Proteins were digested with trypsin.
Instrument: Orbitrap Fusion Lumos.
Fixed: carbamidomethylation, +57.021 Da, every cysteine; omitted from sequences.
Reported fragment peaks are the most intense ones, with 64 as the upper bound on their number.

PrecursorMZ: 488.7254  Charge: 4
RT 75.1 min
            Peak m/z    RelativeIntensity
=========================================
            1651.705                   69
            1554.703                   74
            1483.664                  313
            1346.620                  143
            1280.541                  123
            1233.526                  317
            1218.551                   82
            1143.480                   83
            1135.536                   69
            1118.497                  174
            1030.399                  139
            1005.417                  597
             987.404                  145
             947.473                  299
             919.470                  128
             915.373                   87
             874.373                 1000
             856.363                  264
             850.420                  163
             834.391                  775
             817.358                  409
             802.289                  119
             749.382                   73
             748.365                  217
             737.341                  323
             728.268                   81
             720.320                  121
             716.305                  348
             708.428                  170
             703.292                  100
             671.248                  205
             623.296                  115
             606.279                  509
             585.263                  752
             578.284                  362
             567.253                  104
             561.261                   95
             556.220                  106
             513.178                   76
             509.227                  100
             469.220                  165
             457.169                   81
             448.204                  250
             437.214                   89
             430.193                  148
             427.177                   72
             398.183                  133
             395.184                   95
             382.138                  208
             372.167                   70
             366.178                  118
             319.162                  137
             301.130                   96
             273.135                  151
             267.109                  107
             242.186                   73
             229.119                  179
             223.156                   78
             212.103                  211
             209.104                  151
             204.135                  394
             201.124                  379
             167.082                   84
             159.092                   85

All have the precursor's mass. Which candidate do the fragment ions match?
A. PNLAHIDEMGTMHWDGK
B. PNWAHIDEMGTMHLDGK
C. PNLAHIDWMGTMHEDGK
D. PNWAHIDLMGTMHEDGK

D

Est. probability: 0.99
Ion assignments: y2 at 204.135, y3 at 319.162, y4 at 448.204, y5 at 585.263, y6 at 716.305, y7 at 817.358, y8 at 874.373, y9 at 1005.417, y10 at 1118.497, y11 at 1233.526, y12 at 1346.620, y13 at 1483.664, y14 at 1554.703, b2 at 212.103, b3 at 398.183, b4 at 469.220, b5 at 606.279, b7 at 834.391, b8 at 947.473, b10 at 1135.536, y4-H2O at 430.193, y5-H2O at 567.253, y8-H2O at 856.363, y9-H2O at 987.404, a5 at 578.284, int ID-CO at 201.124, int AH at 209.104, int ID at 229.119, int HE at 267.109, int NW-CO at 273.135, int NW at 301.130, int HID at 366.178, int NWA at 372.167, int HED at 382.138, int WAH at 395.184, int GTMH at 427.177, int AHID at 437.214, int NWAH at 509.227, int MHED at 513.178, immonium W at 159.092